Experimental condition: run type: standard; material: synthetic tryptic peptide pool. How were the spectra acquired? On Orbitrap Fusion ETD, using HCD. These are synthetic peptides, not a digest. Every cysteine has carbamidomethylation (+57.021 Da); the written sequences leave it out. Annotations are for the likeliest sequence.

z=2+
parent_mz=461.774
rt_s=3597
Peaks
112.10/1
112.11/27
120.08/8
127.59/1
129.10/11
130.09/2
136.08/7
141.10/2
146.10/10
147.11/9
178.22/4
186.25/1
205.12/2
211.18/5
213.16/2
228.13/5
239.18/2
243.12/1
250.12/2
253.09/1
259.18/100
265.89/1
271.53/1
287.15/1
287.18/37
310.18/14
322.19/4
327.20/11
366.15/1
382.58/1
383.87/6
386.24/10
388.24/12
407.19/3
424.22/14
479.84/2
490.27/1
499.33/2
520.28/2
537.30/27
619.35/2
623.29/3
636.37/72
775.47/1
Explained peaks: nothing assigned
Peptide candidates: unassigned